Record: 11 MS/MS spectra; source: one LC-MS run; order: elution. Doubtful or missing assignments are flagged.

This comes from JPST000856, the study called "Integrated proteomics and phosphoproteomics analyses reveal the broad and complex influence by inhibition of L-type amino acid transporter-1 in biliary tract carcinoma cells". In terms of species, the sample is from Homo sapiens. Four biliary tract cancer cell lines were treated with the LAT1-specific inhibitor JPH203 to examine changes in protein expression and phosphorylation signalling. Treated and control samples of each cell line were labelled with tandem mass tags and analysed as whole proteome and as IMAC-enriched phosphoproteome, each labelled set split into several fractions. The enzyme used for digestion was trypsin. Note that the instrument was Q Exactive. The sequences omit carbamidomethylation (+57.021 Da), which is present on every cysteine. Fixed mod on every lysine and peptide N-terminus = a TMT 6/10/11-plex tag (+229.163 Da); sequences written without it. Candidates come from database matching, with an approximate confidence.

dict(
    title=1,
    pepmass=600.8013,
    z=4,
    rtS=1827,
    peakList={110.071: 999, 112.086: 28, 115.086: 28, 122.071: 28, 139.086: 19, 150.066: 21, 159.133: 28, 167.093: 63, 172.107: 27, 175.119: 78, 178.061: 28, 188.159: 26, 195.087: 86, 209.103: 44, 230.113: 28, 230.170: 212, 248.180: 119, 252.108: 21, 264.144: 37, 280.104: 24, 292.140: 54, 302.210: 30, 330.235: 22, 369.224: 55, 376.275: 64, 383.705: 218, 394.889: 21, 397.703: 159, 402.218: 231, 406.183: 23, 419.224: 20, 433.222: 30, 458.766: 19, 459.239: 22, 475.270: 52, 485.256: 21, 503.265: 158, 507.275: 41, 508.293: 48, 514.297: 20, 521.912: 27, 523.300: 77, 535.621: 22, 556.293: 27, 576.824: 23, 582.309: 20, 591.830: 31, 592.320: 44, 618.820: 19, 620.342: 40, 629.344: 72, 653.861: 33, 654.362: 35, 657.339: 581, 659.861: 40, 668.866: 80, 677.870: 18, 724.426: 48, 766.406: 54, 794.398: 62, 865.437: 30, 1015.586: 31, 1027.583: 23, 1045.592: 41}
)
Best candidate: GDTPGHATPGHGGATSS[Phospho]ARK
Match confidence: 0.45
Alternative assignments: GDTPGHATPGHGGATS[Phospho]SARK (prob. 0.30); GDTPGHATPGHGGAT[Phospho]SSARK (prob. 0.25)
These differ only in where the modification sits.
Precursor neutral mass: 2399.176 Da
Annotated peaks (first sequence): imm H = 110.071, imm R-NH3 = 112.086, internal GH-CO = 167.093, internal GH = 195.087, internal HA = 209.103, internal GAT = 230.113, whole tag = 230.170, internal GHG = 252.108, internal PGH = 292.140, y(3)²⁺ = 302.210, y(1) = 376.275, b(6)²⁺ = 397.703, b(2) = 402.218, internal PGHGG = 406.183, b(7)²⁺ = 433.222, a(3) = 475.270, b(3)-H2O = 485.256, b(3) = 503.265, y(9)-H3PO4²⁺ = 523.300, b(4)-H2O = 582.309, y(10)-H3PO4²⁺ = 591.830, y(11)-H3PO4²⁺ = 620.342, a(5) = 629.344, b(5) = 657.339, y(12)-H3PO4²⁺ = 668.866, a(6) = 766.406, b(6) = 794.398, b(7) = 865.437, y(9)-H3PO4 = 1045.592

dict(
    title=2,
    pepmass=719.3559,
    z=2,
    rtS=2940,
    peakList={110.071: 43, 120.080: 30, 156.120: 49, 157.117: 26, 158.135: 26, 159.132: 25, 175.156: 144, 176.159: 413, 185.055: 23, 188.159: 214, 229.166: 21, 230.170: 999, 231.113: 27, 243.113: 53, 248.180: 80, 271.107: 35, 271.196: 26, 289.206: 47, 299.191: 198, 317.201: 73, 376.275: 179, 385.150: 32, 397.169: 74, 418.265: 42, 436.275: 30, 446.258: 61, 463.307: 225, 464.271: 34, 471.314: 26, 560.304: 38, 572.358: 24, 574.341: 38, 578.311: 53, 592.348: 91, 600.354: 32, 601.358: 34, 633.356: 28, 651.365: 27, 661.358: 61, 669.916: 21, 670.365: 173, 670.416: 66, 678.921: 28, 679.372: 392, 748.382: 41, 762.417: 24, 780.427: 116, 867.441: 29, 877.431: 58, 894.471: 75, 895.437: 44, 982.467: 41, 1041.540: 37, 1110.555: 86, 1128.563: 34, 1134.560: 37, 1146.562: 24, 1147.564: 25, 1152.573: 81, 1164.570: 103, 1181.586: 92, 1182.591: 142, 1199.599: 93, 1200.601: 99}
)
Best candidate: S[Phospho]FNTSESK
Match confidence: 0.99
Alternative assignments: none in contention
Theoretical neutral mass: 1436.6954 Da | Share of listed intensity explained: 40% | Bond coverage: 6 of 7 | Precursor neutral mass: 1436.697 Da
Annotated peaks: imm F = 120.080, whole tag = 230.170, y(1) = 376.275, b(1) = 397.169, b(2)-H3PO4 = 446.258, y(2) = 463.307, b(3)-H3PO4 = 560.304, y(3)-H2O = 574.341, y(3) = 592.348, p-H3PO4²⁺ = 670.365, b(5)-H3PO4 = 748.382, y(5)-H2O = 762.417, y(5) = 780.427, b(6)-H3PO4 = 877.431, y(6) = 894.471, y(7) = 1041.540

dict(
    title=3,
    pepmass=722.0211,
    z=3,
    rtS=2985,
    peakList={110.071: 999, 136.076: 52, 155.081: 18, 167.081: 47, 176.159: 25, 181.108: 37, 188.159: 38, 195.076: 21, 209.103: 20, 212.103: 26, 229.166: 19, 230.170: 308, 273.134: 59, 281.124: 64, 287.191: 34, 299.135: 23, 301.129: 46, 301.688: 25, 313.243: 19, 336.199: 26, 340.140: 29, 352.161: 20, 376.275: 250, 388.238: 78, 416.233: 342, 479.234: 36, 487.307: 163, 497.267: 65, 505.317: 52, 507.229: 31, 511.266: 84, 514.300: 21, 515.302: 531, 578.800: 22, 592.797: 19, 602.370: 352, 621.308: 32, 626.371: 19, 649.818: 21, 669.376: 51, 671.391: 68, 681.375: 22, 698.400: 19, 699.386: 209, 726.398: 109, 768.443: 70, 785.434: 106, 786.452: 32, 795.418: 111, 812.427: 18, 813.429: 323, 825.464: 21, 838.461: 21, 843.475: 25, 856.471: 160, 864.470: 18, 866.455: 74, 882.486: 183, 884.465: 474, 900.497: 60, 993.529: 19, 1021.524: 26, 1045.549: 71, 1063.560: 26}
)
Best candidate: GEVPGGSAHYGGPS[Phospho]PEK
Match confidence: 0.99
Alternative assignments: none in contention
Theoretical neutral mass: 2163.0403 Da | Share of listed intensity explained: 86% | Bond coverage: 14 of 16 | Precursor neutral mass: 2163.041 Da
Annotated peaks: imm H = 110.071, imm Y = 136.076, internal PG = 155.081, internal AH-CO = 181.108, internal AH = 209.103, internal PGG = 212.103, whole tag = 230.170, internal HY-CO = 273.134, b(1) = 287.191, internal PGGS = 299.135, internal HY = 301.129, y(3)²⁺ = 301.688, y(4)-H3PO4²⁺ = 336.199, y(1) = 376.275, a(2) = 388.238, b(2) = 416.233, a(3) = 487.307, y(2) = 505.317, internal PGGSAH = 507.229, b(9)²⁺ = 511.266, b(3) = 515.302, b(10)²⁺ = 592.797, y(3) = 602.370, b(11)²⁺ = 621.308, b(12)²⁺ = 649.818, b(5) = 669.376, y(4)-H3PO4 = 671.391, a(6) = 698.400, b(6) = 726.398, y(5)-H3PO4 = 768.443, a(7) = 785.434, b(7)-H2O = 795.418, b(7) = 813.429, y(6)-H3PO4 = 825.464, a(8) = 856.471, b(8)-H2O = 866.455, y(7)-H3PO4 = 882.486, b(8) = 884.465, a(9) = 993.529, b(9) = 1021.524, y(8)-H3PO4 = 1045.549

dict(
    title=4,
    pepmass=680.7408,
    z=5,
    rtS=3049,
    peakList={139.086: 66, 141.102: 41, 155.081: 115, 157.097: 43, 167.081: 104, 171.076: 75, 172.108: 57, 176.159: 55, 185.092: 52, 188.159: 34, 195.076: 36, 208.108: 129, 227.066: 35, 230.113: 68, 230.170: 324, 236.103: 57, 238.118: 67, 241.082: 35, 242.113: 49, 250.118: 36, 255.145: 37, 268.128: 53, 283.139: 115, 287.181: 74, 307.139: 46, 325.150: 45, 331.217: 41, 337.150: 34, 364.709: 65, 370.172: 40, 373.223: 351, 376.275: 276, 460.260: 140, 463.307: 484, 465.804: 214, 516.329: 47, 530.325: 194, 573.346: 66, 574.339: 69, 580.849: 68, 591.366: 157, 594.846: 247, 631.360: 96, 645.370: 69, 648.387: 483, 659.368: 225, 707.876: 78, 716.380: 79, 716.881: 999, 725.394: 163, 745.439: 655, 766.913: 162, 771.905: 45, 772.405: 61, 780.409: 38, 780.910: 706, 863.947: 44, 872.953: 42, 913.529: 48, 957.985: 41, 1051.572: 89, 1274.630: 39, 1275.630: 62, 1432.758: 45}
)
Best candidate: TEIKEEEDQPSTSATQSS[Phospho]PAPGQSK
Match confidence: 0.25
Alternative assignments: TEIKEEEDQPSTS[Phospho]ATQSSPAPGQSK (prob. 0.25); TEIKEEEDQPS[Phospho]TSATQSSPAPGQSK (prob. 0.20); TEIKEEEDQPST[Phospho]SATQSSPAPGQSK (prob. 0.15)
These differ only in where the modification sits.
Precursor neutral mass: 3398.668 Da
Annotated peaks (first sequence): internal PG = 155.081, internal PS-CO = 157.097, internal PS-H2O = 167.081, internal PS = 185.092, internal TQ = 230.113, whole tag = 230.170, internal PGQ = 283.139, y(3)-H2O²⁺ = 287.181, b(1) = 331.217, y(5)-NH3²⁺ = 364.709, internal PGQS = 370.172, y(5)²⁺ = 373.223, y(1) = 376.275, b(2) = 460.260, y(2) = 463.307, b(4)²⁺ = 465.804, b(5)²⁺ = 530.325, b(3) = 573.346, y(3)-NH3 = 574.339, y(3) = 591.366, b(6)²⁺ = 594.846, y(4)-NH3 = 631.360, y(4) = 648.387, b(7)²⁺ = 659.368, b(8)-H2O²⁺ = 707.876, b(8)²⁺ = 716.881, y(5) = 745.439, b(9)-H2O²⁺ = 771.905, b(9)-H2O²⁺ 13C = 772.405, b(9)²⁺ = 780.910, b(11)-H2O²⁺ = 863.947, b(11)²⁺ = 872.953, y(7) = 913.529, b(13)-H2O²⁺ = 957.985, b(8) = 1432.758

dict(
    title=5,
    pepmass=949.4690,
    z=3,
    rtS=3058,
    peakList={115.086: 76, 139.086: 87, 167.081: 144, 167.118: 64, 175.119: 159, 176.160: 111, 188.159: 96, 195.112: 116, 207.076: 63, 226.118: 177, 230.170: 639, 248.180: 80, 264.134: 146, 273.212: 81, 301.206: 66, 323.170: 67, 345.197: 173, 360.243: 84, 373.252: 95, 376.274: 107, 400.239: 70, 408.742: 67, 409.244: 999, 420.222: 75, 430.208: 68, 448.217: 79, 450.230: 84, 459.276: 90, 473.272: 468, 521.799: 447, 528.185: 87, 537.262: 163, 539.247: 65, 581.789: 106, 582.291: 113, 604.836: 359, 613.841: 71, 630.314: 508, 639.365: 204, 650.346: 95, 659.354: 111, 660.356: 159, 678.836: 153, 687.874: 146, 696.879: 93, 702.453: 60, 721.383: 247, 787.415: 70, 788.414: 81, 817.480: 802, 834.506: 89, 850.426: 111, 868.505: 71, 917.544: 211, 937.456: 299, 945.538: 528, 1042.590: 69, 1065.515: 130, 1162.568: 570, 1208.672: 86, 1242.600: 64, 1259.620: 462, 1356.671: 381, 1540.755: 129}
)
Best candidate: DKDQPPS[Phospho]PSPPPQSEALSSTSR
Match confidence: 0.95
Alternative assignments: none in contention
Theoretical neutral mass: 2845.3901 Da | Share of listed intensity explained: 78% | Bond coverage: 18 of 21 | Precursor neutral mass: 2845.385 Da
Annotated peaks: internal PP-CO = 167.118, y(1) = 175.119, internal PP = 195.112, internal QP = 226.118, whole tag = 230.170, internal QPP = 323.170, b(1) = 345.197, b(3)-H2O²⁺ = 400.239, b(3)²⁺ = 409.244, internal PPPQ = 420.222, y(4) = 450.230, b(4)²⁺ = 473.272, b(5)²⁺ = 521.799, y(5) = 537.262, internal PPQSE = 539.247, y(11)²⁺ = 581.789, y(11)²⁺ 13C = 582.291, b(7)-H3PO4²⁺ = 604.836, y(12)²⁺ = 630.314, y(6) = 650.346, y(13)²⁺ = 678.836, b(9)-H3PO4²⁺ = 696.879, b(2) = 702.453, y(7) = 721.383, b(3) = 817.480, y(8) = 850.426, a(4) = 917.544, y(9) = 937.456, b(4) = 945.538, b(5) = 1042.590, y(10) = 1065.515, y(11) = 1162.568, b(7)-H3PO4 = 1208.672, b(19)²⁺ = 1242.600, y(12) = 1259.620, y(13) = 1356.671, y(15) = 1540.755

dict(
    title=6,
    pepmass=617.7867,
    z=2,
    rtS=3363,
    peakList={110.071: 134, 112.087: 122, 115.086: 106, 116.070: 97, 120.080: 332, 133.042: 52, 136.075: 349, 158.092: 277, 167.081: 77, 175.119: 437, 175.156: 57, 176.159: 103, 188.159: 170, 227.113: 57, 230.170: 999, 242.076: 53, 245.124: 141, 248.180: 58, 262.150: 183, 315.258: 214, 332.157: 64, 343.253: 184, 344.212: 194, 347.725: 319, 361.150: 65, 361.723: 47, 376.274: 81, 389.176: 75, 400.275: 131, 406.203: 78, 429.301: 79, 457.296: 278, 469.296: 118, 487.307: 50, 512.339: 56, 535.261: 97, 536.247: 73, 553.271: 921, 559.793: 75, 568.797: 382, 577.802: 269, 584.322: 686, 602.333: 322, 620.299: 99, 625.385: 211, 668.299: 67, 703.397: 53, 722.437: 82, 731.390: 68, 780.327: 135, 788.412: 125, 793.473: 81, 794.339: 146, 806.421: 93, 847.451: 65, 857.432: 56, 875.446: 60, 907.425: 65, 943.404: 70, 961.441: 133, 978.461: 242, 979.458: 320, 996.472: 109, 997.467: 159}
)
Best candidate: LGS[Phospho]DFGSSR
Match confidence: 0.90
Alternative assignments: none in contention
Theoretical neutral mass: 1233.5594 Da | Share of listed intensity explained: 54% | Bond coverage: 7 of 8 | Precursor neutral mass: 1233.559 Da
Annotated peaks: imm R-NH3 = 112.087, imm F = 120.080, y(1)-NH3 = 158.092, y(1) = 175.119, whole tag = 230.170, y(2)-NH3 = 245.124, y(2) = 262.150, a(1) = 315.258, y(3)-NH3 = 332.157, b(1) = 343.253, y(4)-NH3 = 389.176, b(2) = 400.275, y(4) = 406.203, b(3)-H3PO4 = 469.296, y(5)-H2O = 535.261, y(5)-NH3 = 536.247, y(5) = 553.271, p-H3PO4²⁺ = 568.797, b(4)-H3PO4 = 584.322, y(6) = 668.299, b(5)-H3PO4 = 731.390, b(6)-H3PO4 = 788.412, y(8)-H3PO4 = 794.339, b(7)-H3PO4 = 875.446

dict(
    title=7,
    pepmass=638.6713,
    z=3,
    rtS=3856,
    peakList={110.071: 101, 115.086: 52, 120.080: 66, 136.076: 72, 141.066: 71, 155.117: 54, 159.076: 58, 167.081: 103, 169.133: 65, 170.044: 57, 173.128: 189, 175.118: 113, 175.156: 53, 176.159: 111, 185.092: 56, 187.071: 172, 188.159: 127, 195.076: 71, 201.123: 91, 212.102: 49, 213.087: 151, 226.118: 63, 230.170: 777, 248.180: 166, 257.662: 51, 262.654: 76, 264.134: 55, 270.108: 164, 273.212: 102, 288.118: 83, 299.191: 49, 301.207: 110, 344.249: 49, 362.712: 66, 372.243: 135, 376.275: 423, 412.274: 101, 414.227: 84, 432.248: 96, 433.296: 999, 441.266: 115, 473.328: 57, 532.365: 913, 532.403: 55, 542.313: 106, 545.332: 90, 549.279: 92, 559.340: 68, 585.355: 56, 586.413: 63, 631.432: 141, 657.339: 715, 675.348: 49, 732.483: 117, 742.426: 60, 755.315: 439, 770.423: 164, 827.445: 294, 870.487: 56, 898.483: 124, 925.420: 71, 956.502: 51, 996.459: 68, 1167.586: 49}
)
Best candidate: AAS[Phospho]TDLGAGETVVGK
Match confidence: 0.80
Alternative assignments: AAST[Phospho]DLGAGETVVGK (prob. 0.20)
These differ only in where the modification sits.
Precursor neutral mass: 1912.992 Da
Annotated peaks (first sequence): internal GE-CO = 159.076, internal TV-CO = 173.128, internal GE = 187.071, internal TV = 201.123, whole tag = 230.170, internal GET-H2O = 270.108, a(1) = 273.212, internal GET = 288.118, b(1) = 301.207, a(2) = 344.249, b(2) = 372.243, y(1) = 376.275, y(2) = 433.296, b(3)-H3PO4 = 441.266, y(3) = 532.365, b(4)-H3PO4 = 542.313, y(4) = 631.432, b(5)-H3PO4 = 657.339, y(5) = 732.483, b(5) = 755.315, b(6)-H3PO4 = 770.423, b(7)-H3PO4 = 827.445, b(8)-H3PO4 = 898.483, b(7) = 925.420, b(8) = 996.459

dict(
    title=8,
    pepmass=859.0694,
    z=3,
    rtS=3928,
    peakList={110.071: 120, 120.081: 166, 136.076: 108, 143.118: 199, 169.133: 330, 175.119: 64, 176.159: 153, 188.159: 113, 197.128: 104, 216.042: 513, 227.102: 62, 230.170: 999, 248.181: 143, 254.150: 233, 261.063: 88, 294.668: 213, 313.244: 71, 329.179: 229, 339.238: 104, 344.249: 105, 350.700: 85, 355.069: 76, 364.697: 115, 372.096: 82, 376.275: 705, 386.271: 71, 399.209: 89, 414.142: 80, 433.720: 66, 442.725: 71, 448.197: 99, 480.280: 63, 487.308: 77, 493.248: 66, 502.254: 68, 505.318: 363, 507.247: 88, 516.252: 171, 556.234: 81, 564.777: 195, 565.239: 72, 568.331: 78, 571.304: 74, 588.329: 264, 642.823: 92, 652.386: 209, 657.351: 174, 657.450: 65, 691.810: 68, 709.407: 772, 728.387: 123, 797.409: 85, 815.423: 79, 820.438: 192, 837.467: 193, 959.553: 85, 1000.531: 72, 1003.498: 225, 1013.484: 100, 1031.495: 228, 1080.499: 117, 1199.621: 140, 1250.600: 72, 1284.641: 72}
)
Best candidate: RSDS[Phospho]ASSEPVGIY[Phospho]QGFEK
Match confidence: 0.98
Alternative assignments: none in contention
Theoretical neutral mass: 2574.1810 Da | Share of listed intensity explained: 74% | Bond coverage: 11 of 17 | Precursor neutral mass: 2574.186 Da
Annotated peaks: imm F = 120.081, imm Y = 136.076, internal PV-CO = 169.133, internal PV = 197.128, imm Y(ph) = 216.042, internal EP = 227.102, whole tag = 230.170, internal PVG = 254.150, b(3)²⁺ = 294.668, b(4)-H3PO4²⁺ = 329.179, b(5)-H3PO4²⁺ = 364.697, internal Y[Phospho]Q = 372.096, y(1) = 376.275, b(1) = 386.271, internal GIY[Phospho] = 414.142, b(6)-H2O²⁺ = 448.197, y(2)-H2O = 487.308, y(2) = 505.318, b(8)-H3PO4²⁺ = 516.252, b(8)-H2O²⁺ = 556.234, b(9)-H3PO4²⁺ = 564.777, b(8)²⁺ = 565.239, b(3)-NH3 = 571.304, b(3) = 588.329, b(11)-H3PO4²⁺ = 642.823, y(3) = 652.386, b(4)-H3PO4 = 657.351, b(11)²⁺ = 691.810, y(4) = 709.407, b(5)-H3PO4 = 728.387, b(6)-H3PO4 = 815.423, y(5)-NH3 = 820.438, y(5) = 837.467, b(8)-H3PO4 = 1031.495, y(6) = 1080.499, y(8) = 1250.600, b(11)-H3PO4 = 1284.641

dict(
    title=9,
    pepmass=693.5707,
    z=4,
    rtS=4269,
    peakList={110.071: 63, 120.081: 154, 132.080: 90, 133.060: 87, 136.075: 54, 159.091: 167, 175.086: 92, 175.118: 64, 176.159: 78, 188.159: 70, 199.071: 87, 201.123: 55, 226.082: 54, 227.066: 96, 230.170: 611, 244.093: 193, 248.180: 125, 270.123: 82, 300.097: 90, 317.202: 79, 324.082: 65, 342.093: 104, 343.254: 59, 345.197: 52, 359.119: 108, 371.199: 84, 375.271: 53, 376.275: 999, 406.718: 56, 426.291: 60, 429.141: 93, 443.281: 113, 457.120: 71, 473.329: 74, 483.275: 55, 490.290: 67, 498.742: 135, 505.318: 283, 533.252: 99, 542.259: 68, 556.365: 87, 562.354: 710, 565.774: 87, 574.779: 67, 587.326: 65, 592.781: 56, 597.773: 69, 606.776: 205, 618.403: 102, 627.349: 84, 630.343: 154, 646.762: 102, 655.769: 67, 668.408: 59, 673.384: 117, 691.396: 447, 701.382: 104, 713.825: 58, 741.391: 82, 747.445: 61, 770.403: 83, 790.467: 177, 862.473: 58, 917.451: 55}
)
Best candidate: LM[Oxidation]HNAS[Phospho]DSEVDQDDVVEWK
Match confidence: 0.95
Alternative assignments: none in contention
Theoretical neutral mass: 2770.2563 Da | Share of listed intensity explained: 57% | Bond coverage: 10 of 18 | Precursor neutral mass: 2770.254 Da
Annotated peaks: imm H = 110.071, imm W = 159.091, whole tag = 230.170, internal DQ = 244.093, b(1) = 343.254, internal DQD = 359.119, b(4)²⁺ = 371.199, y(1) = 376.275, b(5)²⁺ = 406.718, b(2)-CH4SO = 426.291, b(2) = 490.290, b(7)-H3PO4²⁺ = 498.742, b(8)-H3PO4²⁺ = 542.259, y(2) = 562.354, b(9)-H3PO4²⁺ = 606.776, b(3) = 627.349, b(9)-H2O²⁺ = 646.762, b(9)²⁺ = 655.769, y(3)-H2O = 673.384, y(3) = 691.396, b(11)-H3PO4²⁺ = 713.825, b(4) = 741.391, y(4) = 790.467

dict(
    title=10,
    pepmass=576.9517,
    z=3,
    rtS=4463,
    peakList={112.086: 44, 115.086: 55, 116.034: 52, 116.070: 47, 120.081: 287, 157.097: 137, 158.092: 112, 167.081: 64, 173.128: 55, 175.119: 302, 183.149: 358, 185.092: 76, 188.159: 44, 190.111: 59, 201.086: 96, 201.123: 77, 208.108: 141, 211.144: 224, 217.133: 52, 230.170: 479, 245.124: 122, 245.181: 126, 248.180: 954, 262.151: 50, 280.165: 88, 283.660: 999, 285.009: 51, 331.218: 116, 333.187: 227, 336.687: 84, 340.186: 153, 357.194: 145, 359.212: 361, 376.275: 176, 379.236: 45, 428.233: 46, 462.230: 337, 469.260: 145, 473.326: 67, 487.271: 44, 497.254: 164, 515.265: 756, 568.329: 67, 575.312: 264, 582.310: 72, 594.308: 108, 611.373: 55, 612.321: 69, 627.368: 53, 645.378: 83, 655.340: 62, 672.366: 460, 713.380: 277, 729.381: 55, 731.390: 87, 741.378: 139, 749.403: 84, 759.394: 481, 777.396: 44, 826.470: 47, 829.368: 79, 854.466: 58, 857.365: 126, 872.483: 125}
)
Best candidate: ESS[Phospho]PFLSPLEASR
Match confidence: 0.75
Alternative assignments: ES[Phospho]SPFLSPLEASR (prob. 0.20)
These differ only in where the modification sits.
Precursor neutral mass: 1727.833 Da
Annotated peaks (first sequence): imm R-NH3 = 112.086, imm F = 120.081, internal SP-CO = 157.097, y(1)-NH3 = 158.092, internal SP-H2O = 167.081, internal LS-CO = 173.128, y(1) = 175.119, internal PL-CO = 183.149, internal SP = 185.092, internal EA = 201.086, internal LS = 201.123, internal PL = 211.144, whole tag = 230.170, y(2)-NH3 = 245.124, y(2) = 262.151, a(1) = 331.218, y(3) = 333.187, y(6)²⁺ = 336.687, internal PLE = 340.186, b(1) = 359.212, b(2)-H2O = 428.233, y(4) = 462.230, b(3)-H3PO4 = 515.265, y(5) = 575.312, b(4)-H3PO4 = 612.321, y(6)-NH3 = 655.340, y(6) = 672.366, y(7) = 759.394, a(5) = 829.368, y(8)-H2O = 854.466, b(5) = 857.365, y(8) = 872.483

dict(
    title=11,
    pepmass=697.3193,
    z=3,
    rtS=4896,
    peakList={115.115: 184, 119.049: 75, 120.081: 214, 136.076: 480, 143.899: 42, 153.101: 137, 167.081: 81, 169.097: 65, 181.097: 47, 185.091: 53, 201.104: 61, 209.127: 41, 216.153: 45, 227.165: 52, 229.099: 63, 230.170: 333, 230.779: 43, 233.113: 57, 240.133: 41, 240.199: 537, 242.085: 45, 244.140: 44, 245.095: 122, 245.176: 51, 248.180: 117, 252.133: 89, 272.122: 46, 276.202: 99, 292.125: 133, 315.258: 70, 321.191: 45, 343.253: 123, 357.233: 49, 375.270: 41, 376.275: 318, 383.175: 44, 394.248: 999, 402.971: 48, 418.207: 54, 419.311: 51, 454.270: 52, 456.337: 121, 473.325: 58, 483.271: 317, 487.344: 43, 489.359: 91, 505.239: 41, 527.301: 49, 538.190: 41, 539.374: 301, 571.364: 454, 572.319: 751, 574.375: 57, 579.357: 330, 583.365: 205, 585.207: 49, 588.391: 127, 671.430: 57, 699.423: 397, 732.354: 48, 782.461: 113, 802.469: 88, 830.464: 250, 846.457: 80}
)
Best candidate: ILDQMPAT[Phospho]PSSPM[Oxidation]YVD
Match confidence: 0.30
Alternative assignments: ILDQMPATPSS[Phospho]PM[Oxidation]YVD (prob. 0.25); ILDQM[Oxidation]PAT[Phospho]PSSPMYVD (prob. 0.20); ILDQMPATPSSPM[Oxidation]Y[Phospho]VD (prob. 0.05)
These differ only in where the modification sits.
Precursor neutral mass: 2088.936 Da
Annotated peaks (first sequence): imm Y = 136.076, whole tag = 230.170, y(2) = 233.113, internal PSS = 272.122, a(1) = 315.258, b(1) = 343.253, b(2) = 456.337, b(3) = 571.364, a(4) = 671.430, b(4) = 699.423, a(5) = 802.469, b(5) = 830.464